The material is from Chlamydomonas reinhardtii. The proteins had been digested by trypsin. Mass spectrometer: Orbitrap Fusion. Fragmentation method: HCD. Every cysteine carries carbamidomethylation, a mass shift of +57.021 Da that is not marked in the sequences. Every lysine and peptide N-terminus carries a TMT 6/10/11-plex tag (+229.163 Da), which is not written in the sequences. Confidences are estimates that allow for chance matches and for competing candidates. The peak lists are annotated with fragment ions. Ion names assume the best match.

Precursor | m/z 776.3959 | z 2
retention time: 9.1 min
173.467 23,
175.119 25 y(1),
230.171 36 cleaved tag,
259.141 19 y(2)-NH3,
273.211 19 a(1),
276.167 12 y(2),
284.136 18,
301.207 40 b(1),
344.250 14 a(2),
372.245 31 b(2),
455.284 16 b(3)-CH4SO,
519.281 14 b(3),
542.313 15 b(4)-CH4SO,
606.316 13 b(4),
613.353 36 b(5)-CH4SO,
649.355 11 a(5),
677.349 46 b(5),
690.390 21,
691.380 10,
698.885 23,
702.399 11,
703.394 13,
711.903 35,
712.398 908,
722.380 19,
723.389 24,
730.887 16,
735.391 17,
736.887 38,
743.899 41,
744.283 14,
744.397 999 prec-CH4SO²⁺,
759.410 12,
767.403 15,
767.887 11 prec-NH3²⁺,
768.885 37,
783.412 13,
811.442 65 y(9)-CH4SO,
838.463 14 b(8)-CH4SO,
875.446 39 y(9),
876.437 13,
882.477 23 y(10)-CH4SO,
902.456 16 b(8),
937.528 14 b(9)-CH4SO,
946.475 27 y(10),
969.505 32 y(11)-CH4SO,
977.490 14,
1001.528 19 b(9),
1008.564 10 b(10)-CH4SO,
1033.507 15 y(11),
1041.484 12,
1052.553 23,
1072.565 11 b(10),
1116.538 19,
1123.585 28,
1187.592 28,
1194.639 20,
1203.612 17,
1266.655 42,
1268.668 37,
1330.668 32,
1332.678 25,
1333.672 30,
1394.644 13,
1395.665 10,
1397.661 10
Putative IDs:
* AAM(+15.99)SAPGAVAGM(+15.99)TR | 90%
Modified residues: oxidation on M3 and oxidation on M12 | Mass error: +1.6 ppm | Intensity explained: 49% | Backbone bonds with an ion: 10 of 13 | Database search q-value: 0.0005 | Species: Chlamydomonas reinhardtii | Precursor neutral mass: 1550.777 Da